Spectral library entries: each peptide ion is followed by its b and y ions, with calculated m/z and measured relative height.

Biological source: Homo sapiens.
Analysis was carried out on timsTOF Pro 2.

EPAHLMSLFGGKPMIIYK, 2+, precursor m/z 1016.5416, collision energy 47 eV
1) 310.176=999 = y2+
2) 435.199=471 = b4+
3) 548.283=500 = b5+
4) 679.323=763 = b6+
5) 764.438=720 = y6+
6) 766.355=235 = b7+
7) 879.439=785 = b8+
8) 892.532=735 = y7+
9) 1006.575=228 = y9+
10) 1026.508=485 = b9+
11) 1153.644=400 = y10+
12) 1266.728=657 = y11+
13) 1268.646=963 = b12+
14) 1353.760=606 = y12+
15) 1496.739=564 = b14+
16) 1597.884=364 = y14+
17) 1609.823=157 = b15+

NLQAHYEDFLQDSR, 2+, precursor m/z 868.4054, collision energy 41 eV
1) 356.193=333 = b3+
2) 618.321=905 = y5+
3) 727.352=495 = b6+
4) 765.389=666 = y6+
5) 1009.458=102 = y8+
6) 1172.522=794 = y9+
7) 1309.581=470 = y10+
8) 1380.618=999 = y11+

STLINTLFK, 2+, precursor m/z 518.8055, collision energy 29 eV
1) 294.181=787 = y2+
2) 302.171=395 = b3+
3) 407.265=612 = y3+
4) 508.313=554 = y4+
5) 529.298=37 = b5+
6) 622.356=999 = y5+
7) 735.440=907 = y6+
8) 848.524=733 = y7+
9) 949.572=633 = y8+

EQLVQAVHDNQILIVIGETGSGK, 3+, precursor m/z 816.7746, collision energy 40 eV
1) 453.246=431 = b8++
2) 578.278=493 = y6+
3) 631.810=649 = b11++
4) 635.299=868 = y7+
5) 688.352=618 = b12++
6) 744.894=743 = b13++
7) 748.384=606 = y8+
8) 801.436=119 = b14++
9) 847.452=980 = y9+
10) 890.484=999 = y17++
11) 926.002=937 = y18++
12) 960.536=668 = y10+
13) 990.031=774 = y19++
14) 1039.566=649 = y20++
15) 1073.620=468 = y11+
16) 1134.554=325 = b10+